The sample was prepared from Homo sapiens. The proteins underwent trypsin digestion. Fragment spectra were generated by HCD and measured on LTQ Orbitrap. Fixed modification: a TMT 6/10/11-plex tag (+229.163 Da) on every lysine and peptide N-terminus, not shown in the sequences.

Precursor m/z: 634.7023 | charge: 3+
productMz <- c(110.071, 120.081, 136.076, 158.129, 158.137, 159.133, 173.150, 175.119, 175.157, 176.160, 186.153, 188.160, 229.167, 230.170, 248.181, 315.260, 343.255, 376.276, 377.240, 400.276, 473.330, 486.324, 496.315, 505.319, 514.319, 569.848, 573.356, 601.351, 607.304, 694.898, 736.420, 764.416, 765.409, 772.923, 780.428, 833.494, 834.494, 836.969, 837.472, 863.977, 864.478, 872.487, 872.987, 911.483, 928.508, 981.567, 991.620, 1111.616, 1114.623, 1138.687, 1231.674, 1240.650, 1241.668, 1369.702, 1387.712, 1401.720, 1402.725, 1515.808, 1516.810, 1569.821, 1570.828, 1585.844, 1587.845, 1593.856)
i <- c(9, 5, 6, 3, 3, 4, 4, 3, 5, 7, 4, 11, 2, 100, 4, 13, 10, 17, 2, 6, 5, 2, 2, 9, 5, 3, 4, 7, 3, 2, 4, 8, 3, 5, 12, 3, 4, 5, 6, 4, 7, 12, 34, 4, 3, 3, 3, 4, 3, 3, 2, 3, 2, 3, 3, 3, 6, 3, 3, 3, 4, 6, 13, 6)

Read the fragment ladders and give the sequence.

At charge 3+, a precursor m/z of 634.7023 gives a neutral mass of 1901.085 Da.

From the C-terminus, the y series, with water plus one proton (19.018) as its origin:
y1 376.276: +357.258 = K(+229.16)
y2 505.319: +129.043 = E
y4 991.620: +486.301 = a mass that would fit E + K(+229.16)
y5 1138.687: +147.067 = F
Interval from the last y ion to the full peptide (MH+): 763.41 = residues not identified by this step

Take a proton (1.007) as the start and read the b series from the N-terminus:
b1 343.255: +342.248 = L/I with the terminal +229.16
b2 400.276: +57.021 = G
b3 514.319: +114.043 = N
b4 601.351: +87.032 = S
b5 764.416: +163.065 = Y
b6 911.483: +147.067 = F

Combined: LGNSYF[486.301]EK. These steps give only the mass of each gap. Any L could be I.

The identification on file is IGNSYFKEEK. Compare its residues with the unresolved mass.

K[+229.1629]E accounts for the 486.301 gap (calc. 486.300).
Its calculated mass is 1901.087 Da, and the precursor gives 1901.085.

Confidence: very high
Peak identities:
y1: 376.276
y2: 505.319
y4: 991.620
y4^2: 496.315
y5: 1138.687
y5^2: 569.848
y7^2: 694.898
y9^2: 780.428
b1: 343.255
b2: 400.276
b3: 514.319
b4: 601.351
b5: 764.416
b6: 911.483
a1: 315.260
a3: 486.324
a4: 573.356
a5: 736.420
imm F: 120.081
imm Y: 136.076
whole tag: 230.170